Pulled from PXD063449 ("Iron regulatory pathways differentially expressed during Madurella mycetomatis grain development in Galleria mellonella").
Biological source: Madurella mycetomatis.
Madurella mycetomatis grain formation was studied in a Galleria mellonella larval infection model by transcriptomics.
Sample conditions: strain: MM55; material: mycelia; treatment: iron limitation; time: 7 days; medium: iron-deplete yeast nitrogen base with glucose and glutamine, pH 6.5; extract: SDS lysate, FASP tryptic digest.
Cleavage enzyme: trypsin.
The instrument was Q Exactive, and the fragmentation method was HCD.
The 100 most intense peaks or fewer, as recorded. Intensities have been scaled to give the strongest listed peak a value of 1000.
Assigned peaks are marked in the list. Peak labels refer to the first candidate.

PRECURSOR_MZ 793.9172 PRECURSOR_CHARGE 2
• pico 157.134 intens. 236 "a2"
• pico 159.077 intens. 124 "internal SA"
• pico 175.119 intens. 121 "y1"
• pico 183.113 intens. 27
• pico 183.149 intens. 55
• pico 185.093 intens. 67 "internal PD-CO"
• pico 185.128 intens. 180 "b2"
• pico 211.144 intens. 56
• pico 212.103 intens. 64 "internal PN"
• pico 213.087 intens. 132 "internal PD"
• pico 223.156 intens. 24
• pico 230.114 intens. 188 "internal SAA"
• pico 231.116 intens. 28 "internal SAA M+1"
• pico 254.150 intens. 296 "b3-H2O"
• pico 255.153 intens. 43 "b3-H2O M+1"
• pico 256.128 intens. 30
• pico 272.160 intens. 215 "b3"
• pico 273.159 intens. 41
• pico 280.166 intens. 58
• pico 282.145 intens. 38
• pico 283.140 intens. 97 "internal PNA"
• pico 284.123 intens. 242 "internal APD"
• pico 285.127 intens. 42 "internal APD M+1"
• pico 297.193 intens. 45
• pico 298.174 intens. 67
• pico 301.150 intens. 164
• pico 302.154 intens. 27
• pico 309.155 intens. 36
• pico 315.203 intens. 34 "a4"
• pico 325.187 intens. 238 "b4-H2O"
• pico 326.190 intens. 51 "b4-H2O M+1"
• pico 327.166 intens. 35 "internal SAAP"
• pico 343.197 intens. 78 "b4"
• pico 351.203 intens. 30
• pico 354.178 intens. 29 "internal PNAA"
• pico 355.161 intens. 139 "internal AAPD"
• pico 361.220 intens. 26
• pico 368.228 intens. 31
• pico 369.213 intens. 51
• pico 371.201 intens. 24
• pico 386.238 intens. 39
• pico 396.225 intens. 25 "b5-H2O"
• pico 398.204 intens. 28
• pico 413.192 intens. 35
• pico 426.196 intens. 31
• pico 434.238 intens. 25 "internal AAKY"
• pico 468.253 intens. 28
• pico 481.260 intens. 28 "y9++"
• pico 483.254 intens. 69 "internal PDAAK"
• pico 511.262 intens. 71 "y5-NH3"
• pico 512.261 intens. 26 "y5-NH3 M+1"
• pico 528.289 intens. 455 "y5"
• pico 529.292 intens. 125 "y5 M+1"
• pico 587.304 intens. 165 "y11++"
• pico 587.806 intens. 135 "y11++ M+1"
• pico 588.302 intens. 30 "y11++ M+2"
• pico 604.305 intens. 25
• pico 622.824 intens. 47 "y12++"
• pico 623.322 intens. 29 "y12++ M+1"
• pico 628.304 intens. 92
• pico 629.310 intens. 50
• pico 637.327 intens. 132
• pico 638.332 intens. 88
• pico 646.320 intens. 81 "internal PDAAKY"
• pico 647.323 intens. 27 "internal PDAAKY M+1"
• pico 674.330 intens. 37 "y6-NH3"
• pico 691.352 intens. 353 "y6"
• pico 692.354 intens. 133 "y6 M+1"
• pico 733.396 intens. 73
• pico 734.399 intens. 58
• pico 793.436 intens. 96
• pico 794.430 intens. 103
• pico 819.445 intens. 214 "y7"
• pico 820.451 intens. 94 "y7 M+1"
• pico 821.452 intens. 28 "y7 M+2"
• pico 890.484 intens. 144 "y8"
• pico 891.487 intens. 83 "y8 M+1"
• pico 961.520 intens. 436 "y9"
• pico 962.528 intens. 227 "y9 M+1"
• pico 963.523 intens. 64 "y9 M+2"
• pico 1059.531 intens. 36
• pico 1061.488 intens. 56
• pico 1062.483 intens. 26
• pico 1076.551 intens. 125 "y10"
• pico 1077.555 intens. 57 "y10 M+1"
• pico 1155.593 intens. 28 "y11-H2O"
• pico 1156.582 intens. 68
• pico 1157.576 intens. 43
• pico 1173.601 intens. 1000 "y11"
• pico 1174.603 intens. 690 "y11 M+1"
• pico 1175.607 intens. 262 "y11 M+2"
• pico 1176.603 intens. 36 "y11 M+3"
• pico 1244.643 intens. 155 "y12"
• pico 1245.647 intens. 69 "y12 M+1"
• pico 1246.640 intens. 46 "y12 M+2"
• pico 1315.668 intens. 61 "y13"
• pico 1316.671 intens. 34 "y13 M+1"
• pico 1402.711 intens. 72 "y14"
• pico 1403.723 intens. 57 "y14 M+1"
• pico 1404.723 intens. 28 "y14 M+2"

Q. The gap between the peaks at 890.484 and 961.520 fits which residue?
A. Gap: 71.036 | Match: alanine (A) | Residue mass: 71.037

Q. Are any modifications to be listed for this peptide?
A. No, none.

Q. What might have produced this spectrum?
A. ALSAAPDAAKYPNAAR
Match probability: 99%

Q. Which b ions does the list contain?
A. b2, b3 and b4.